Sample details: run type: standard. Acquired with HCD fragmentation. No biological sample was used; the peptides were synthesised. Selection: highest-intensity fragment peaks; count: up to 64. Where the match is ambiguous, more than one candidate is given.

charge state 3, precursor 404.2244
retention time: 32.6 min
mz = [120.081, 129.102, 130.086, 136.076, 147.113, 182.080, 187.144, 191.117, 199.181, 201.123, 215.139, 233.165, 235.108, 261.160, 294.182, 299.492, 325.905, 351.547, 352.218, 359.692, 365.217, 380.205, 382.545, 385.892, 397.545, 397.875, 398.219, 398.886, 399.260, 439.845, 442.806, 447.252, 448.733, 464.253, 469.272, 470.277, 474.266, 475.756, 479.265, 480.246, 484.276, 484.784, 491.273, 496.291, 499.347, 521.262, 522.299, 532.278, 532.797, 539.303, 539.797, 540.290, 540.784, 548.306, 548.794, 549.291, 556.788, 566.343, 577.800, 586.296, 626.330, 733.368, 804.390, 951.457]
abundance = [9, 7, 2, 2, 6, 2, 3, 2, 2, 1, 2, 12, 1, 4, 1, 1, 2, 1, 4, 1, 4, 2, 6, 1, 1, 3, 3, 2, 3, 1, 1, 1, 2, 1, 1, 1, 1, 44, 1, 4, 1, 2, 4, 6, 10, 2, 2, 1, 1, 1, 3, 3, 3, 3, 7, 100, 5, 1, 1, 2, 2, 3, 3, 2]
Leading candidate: IFNRSIDAFK (almost certain)
PTMs: none; Explained intensity: 63%; Bonds covered: 6 of 9; Neutral mass: 1209.651 Da; Order not fixed by the main ion series: N3-I6
Peak identities: imm(F) at 120.081; y1-H2O at 129.102; y1-NH3 at 130.086; y1 at 147.113; internal SI at 201.123; a2 at 233.165; b2 at 261.160; y2 at 294.182; y3 at 365.217; precursor-H2O^3+ at 398.219; y8^2+ at 475.756; y4 at 480.246; y9-H2O^2+ at 540.290; y9^2+ at 549.291